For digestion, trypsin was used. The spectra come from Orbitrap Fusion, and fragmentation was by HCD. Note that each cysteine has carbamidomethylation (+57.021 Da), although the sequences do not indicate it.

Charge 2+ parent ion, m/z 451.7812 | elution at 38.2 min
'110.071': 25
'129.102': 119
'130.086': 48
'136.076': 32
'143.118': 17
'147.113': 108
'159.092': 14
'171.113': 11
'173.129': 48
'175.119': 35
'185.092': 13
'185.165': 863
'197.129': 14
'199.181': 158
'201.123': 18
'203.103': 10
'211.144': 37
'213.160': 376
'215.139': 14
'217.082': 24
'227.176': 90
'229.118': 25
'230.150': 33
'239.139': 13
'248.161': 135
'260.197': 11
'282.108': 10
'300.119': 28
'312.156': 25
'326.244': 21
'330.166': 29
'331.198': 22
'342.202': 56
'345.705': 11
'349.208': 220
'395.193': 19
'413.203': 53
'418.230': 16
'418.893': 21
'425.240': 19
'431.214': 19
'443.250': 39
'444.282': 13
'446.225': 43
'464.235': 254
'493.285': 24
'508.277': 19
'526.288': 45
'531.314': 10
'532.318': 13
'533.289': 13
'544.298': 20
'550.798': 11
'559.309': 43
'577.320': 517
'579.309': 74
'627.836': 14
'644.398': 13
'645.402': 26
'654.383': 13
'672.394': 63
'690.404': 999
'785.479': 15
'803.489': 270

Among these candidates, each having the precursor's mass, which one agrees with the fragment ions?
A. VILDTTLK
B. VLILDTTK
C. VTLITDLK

VLILDTTK, option B. Matching b and y ions: 8 for A, 10 for B and 4 for C.

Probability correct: 99%
Peak assignments: y1-H2O (129.102), y1-NH3 (130.086), y1 (147.113), internal-TT-H2O (185.092), a2 (185.165), internal-LI-CO (199.181), internal-LD-CO (201.123), internal-TT (203.103), b2 (213.160), internal-DT (217.082), internal-LI (227.176), internal-LD (229.118), y2-H2O (230.150), y2 (248.161), internal-LDT-H2O (312.156), b3 (326.244), internal-LDT (330.166), y3-H2O (331.198), internal-ILD (342.202), y6++ (345.705), y3 (349.208), internal-LDTT (431.214), internal-ILDT (443.250), y4-H2O (446.225), y4 (464.235), y5-H2O (559.309), y5 (577.320), y6-H2O (672.394), y6 (690.404), y7-H2O (785.479), y7 (803.489)